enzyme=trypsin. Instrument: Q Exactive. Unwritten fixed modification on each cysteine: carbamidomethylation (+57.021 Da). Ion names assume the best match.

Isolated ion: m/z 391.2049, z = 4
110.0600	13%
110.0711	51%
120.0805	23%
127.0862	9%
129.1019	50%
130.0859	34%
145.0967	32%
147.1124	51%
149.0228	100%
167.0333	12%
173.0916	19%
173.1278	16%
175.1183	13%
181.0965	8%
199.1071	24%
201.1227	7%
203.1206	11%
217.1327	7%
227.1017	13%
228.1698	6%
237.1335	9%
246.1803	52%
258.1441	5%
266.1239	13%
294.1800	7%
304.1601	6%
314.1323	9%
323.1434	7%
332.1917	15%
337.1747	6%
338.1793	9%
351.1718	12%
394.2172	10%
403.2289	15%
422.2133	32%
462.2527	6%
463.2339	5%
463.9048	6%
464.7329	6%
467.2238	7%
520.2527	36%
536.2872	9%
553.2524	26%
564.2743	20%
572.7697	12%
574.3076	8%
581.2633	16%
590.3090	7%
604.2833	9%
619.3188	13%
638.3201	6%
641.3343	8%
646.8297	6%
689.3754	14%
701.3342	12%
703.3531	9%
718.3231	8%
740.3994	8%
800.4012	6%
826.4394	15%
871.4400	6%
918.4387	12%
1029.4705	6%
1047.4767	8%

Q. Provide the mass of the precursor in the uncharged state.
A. (m/z − 1.00728) × 4 = 1560.790 Da.

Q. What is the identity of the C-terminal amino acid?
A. Lysine, written K.

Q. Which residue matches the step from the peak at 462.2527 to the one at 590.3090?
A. Peak-to-peak difference 128.0563; matches glutamine (Q), residue mass 128.0586.

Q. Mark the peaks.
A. immonium H (110.0711) | y1-H2O (129.1019) | y1-NH3 (130.0859) | a2 (145.0967) | y1 (147.1124) | b2 (173.0916) | y2-H2O (228.1698) | y2 (246.1803) | internal PES (314.1323) | internal SLH (338.1793) | y4 (462.2527) | y12^3 (463.9048) | internal ESLH (467.2238) | internal PESLH (564.2743) | y5 (590.3090) | y11-NH3^2 (638.3201) | y11^2 (646.8297) | y6 (689.3754) | internal PESLHH (701.3342) | y7 (826.4394)

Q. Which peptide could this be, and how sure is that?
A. ATPESLHHVQTDVK
Chance of being right: 99%